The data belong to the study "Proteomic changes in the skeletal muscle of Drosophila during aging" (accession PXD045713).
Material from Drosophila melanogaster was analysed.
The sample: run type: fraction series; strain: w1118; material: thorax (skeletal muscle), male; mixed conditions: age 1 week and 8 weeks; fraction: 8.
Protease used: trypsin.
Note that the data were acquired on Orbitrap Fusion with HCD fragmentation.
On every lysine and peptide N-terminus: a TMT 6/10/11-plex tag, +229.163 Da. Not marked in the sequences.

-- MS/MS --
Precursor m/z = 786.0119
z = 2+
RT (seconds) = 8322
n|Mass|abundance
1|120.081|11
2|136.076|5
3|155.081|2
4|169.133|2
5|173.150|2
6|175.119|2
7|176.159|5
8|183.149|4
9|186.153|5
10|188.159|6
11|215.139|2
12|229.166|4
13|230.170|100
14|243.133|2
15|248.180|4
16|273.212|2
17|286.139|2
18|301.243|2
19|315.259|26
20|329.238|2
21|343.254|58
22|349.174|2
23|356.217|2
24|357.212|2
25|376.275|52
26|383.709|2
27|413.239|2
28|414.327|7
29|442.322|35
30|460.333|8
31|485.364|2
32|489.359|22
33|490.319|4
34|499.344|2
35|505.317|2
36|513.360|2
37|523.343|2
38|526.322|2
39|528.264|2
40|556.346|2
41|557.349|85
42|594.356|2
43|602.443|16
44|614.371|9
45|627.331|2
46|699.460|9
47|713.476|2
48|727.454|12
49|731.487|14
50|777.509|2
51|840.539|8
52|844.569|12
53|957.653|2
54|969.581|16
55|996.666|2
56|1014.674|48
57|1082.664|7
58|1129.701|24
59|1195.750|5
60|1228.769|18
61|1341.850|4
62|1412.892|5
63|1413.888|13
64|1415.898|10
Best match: IVDGIIELLK
Probability correct: 0.99
Also possible: none close
Elemental formula: C68[13C]8H133N13[15N]2O19; Matched intensity: 83%; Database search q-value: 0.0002; Source protein: Dynactin subunit 1 (DCTN1-p150, P13496); Observed mass: 1570.009 Da
Peak identities: 376.275 y1 +K; 489.359 y2 +L; 602.443 y3 +L; 731.487 y4 +E; 844.569 y5 +I; 957.653 y6 +I; 1014.674 y7 +G; 1129.701 y8 +D; 1228.769 y9 +V; 343.254 b1 +I; 442.322 b2 +V; 557.349 b3 +D; 614.371 b4 +G; 727.454 b5 +I; 840.539 b6 +I; 969.581 b7 +E; 1082.664 b8 +L; 1195.750 b9 +L; 713.476 y4-H2O; 996.666 y7-H2O; 556.346 y8-H2O 2+; 315.259 a1; 414.327 a2; 699.460 a5; 215.139 internal IE-CO; 243.133 internal IE; 286.139 internal DGI; 356.217 internal IIE; 413.239 internal GIIE; 230.170 intact tag